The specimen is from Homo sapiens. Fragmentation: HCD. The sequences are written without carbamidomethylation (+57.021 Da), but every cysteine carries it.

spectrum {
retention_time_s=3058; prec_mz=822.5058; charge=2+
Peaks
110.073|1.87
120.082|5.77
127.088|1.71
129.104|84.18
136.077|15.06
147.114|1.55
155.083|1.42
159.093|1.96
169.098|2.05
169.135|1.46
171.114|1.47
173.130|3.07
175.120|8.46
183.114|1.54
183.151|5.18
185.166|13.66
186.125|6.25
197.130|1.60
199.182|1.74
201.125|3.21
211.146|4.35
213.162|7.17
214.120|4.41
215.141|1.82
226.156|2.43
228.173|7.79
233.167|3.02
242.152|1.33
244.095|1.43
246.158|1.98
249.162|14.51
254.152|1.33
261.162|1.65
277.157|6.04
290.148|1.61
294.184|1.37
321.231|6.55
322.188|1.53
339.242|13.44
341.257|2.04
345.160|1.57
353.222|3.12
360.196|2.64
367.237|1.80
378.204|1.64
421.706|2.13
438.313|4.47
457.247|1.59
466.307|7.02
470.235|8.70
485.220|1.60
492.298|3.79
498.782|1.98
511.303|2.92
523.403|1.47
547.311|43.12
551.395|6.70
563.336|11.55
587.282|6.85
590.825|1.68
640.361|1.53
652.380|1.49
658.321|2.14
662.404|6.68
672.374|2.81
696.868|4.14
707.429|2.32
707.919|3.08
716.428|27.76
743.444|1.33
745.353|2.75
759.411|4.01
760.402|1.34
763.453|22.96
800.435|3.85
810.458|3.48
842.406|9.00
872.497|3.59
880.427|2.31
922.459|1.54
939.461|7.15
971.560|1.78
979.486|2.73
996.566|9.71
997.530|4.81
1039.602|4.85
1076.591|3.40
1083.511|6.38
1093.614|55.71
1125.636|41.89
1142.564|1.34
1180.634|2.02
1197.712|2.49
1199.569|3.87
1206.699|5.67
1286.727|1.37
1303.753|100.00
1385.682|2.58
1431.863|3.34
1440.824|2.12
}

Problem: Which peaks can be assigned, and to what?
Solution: 175.120 [y1], 800.435 [y6], 996.566 [y8], 498.782 [y8²⁺], 1093.614 [y9], 547.311 [y9²⁺], 1206.699 [y10], 1303.753 [y11], 652.380 [y11²⁺], 716.428 [y12²⁺], 213.162 [b2], 341.257 [b3], 438.313 [b4], 551.395 [b5], 1076.591 [y9-NH3], 1286.727 [y11-NH3], 707.429 [y12-H2O²⁺], 707.919 [y12-NH3²⁺], 185.166 [a2], 523.403 [a5], 169.135 [PV-CO internal], 183.151 [PL-CO internal], 197.130 [PV internal], 211.146 [PL internal], 215.141 [LT internal], 226.156 [KP internal], 228.173 [VK internal], 249.162 [YL-CO internal], 277.157 [YL internal], 294.184 [PPV internal], 339.242 [KPL internal], 360.196 [PVY internal], 378.204 [YLT internal], 457.247 [PPVY internal], 120.082 [immonium F], 136.077 [immonium Y]

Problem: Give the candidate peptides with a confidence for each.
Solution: IVKPLPPVYLTFTR
Confidence in the match: 0.99

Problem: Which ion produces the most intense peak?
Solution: m/z 1303.753 is labelled y11, which refers to the last 11 residues (PLPPVYLTFTR), charge 1+.

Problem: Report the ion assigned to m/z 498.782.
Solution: mz=498.782; ion=y8²⁺; description=the last 8 residues (PVYLTFTR), charge 2+

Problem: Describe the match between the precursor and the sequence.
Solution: The m/z should be 822.4978 in theory, so the error is +9.7 ppm.

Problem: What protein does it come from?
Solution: Interleukin-13 receptor subunit alpha-2 (IL13RA2, Q14627), residues 235 to 248.